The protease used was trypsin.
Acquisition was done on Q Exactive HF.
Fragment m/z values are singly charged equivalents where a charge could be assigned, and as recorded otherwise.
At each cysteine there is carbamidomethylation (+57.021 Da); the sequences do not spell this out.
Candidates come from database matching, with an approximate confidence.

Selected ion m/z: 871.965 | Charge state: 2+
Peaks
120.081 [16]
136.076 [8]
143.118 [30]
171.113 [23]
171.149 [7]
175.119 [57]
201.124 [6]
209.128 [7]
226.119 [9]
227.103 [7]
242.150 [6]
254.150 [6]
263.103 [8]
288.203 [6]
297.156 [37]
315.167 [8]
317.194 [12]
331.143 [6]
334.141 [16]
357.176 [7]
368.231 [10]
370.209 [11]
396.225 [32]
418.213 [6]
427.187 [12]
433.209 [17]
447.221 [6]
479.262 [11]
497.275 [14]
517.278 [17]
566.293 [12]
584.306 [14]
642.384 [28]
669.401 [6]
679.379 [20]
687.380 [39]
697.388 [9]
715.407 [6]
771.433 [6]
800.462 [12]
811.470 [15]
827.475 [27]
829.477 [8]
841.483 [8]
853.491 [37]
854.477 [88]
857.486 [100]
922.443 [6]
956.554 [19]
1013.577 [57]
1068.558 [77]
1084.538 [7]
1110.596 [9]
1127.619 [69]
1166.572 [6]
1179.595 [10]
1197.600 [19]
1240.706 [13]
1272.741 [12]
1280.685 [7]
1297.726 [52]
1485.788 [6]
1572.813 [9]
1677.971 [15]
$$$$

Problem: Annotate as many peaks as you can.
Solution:
mz,ion
857.486,y9
1127.619,y12
175.119,y1
1013.577,y11
1297.726,y14
687.380,y7
297.156,b4-H2O
143.118,a2
171.113,b2
956.554,y10
517.278,y5
1240.706,y13
317.194,y3
800.462,y8
1572.813,y17
1110.596,y12-NH3
315.167,b4
1485.788,y16
242.150,GIA internal

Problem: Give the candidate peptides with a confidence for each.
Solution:
- AVSGMGLNGVGLGIAEAAR | very high, 99%

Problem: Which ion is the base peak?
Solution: m/z 857.486 represents y9, namely the last 9 residues (GLGIAEAAR), charge 1+.

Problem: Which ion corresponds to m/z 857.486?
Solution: Ion y9 is the peak at m/z 857.486: the last 9 residues (GLGIAEAAR), charge 1+.

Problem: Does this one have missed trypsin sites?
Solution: It has none.